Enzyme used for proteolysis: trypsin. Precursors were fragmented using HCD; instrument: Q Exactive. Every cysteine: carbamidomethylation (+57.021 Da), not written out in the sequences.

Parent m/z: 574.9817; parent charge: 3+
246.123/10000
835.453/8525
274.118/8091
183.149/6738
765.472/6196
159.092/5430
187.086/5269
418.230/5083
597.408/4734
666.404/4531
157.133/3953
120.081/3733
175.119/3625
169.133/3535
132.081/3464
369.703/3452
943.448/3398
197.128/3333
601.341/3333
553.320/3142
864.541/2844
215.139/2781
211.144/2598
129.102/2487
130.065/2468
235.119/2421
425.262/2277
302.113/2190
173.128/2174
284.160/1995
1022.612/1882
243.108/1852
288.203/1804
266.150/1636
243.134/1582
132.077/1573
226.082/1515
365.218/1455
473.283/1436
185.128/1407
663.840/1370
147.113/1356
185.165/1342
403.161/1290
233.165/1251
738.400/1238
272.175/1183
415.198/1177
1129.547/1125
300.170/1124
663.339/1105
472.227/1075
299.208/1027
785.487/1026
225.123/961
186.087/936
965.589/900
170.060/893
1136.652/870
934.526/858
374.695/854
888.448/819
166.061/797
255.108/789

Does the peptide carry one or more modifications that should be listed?
No.

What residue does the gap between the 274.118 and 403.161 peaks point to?
They sit 129.043 apart, and that matches glutamate (E) (residue mass 129.043).

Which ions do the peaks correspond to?
175.12 is y1+ +R | 288.20 is y2+ +I | 425.26 is y3+ +H | 553.32 is y4+ +Q | 666.40 is y5+ +I | 765.47 is y6+ +V | 864.54 is y7+ +V | 965.59 is y8+ +T | 1022.61 is y9+ +G | 1136.65 is y10+ +N | 274.12 is b2+ +SW | 403.16 is b3+ +E | 246.12 is a2+ | 159.09 is Imm-W

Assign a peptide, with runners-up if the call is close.
SWELANGTVVIQHIR
Confidence: 0.99
Looks chimeric with: NQMDKSELDWLVPHQANLR (4+, m/z 574.29): 243.11 is b2+ | 473.28 is y4+ | 601.34 is y5+ | 738.40 is y6+ | 835.45 is y7+ | 934.53 is y8+